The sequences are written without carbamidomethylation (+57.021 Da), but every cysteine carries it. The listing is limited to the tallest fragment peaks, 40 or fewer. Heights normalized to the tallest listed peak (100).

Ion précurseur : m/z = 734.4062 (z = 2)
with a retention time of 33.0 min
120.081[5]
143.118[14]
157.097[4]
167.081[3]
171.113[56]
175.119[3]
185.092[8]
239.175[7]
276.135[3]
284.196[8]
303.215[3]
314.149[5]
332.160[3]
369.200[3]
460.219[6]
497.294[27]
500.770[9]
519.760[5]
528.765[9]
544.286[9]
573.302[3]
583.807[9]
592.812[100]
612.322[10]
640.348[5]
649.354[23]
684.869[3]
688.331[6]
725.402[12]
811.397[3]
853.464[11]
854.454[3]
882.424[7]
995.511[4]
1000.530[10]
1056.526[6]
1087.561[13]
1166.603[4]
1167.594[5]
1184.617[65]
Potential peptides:
1) VALPSFQLDGHRK, probability 0.99
Elemental formula: C66H106N20O18
Calculated mass: 1466.7994 Da
Precursor error: -1.1 ppm
Matched intensity: 90%
Backbone bonds with an ion: 10 of 12
Protein: Patatin-like phospholipase family protein (MXAN_4295, Q1D4F3)
Location: 131-143
Interpreted peaks:
592.812,y10 2+
1184.617,y10
171.113,b2
497.294,y4
649.354,y11 2+
143.118,a2
1087.561,y9
725.402,y6
853.464,y7
612.322,y5
1000.530,y8
583.807,y10-H2O 2+
544.286,y9 2+
500.770,y8 2+
284.196,b3
185.092,int. PS
688.331,int. PSFQLD
460.219,int. PSFQ
314.149,int. PSF-H2O
1167.594,y10-NH3
640.348,y11-H2O 2+
120.081,F immonium
157.097,int. PS-CO
1166.603,y10-H2O
303.215,y2
684.869,y12 2+
573.302,int. PSFQL
167.081,int. PS-H2O
276.135,int. FQ
332.160,int. PSF

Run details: The sample was taken from Myxococcus xanthus DK 1622. Sample details: strain: DK1622 derivative. The proteins had been digested by trypsin. The measurements were made on Q Exactive.